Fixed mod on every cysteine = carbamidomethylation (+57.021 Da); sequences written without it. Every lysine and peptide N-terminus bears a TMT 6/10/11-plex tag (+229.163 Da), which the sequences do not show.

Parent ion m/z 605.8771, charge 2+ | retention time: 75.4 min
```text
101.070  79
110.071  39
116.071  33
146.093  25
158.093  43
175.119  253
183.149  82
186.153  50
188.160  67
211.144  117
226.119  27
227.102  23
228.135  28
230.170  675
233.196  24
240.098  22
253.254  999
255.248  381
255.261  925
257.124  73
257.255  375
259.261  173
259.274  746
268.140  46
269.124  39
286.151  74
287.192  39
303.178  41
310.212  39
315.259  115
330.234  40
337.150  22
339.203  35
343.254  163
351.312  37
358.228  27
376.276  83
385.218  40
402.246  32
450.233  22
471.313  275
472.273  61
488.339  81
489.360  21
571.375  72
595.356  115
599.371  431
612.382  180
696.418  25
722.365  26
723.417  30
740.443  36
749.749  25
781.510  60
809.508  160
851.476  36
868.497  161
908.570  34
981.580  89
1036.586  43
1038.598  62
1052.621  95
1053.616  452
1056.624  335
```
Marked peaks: y1+ (175.119); y2+ (303.178); y3+ (402.246); y5+ (612.382); y6+ (740.443); y7+ (868.497); b1+ (343.254); b2+ (471.313); b3+ (599.371); b4+ (696.418); b5+ (809.508); b6+ (908.570); y1-NH3+ (158.093); y2-NH3+ (286.151); y3-NH3+ (385.218); y5-NH3+ (595.356); y6-NH3+ (723.417); y7-NH3+ (851.476); a1+ (315.259); a3+ (571.375); a5+ (781.510); int(PLV) (310.212); int(QPL) (339.203); Imm-Q (101.070); intact tag (230.170)
Candidate peptides: {"IQQPLVQR": 0.99}
Molecular formula: C51[13C]4H96N15[15N]O14 | Precursor error: +0.0 ppm | Intensity explained: 35% | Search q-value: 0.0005 | Organism: Mytilus galloprovincialis

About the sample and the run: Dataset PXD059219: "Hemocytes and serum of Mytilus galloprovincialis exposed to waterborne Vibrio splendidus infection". This sample is of Mytilus galloprovincialis origin. The sample: run type: fraction series; material: hemocytes; tmt mix: 5 control and 5 Vibrio splendidus infected pools; fraction: high pH fraction 6. Cleavage enzyme: trypsin. Data acquired on LTQ Orbitrap Elite.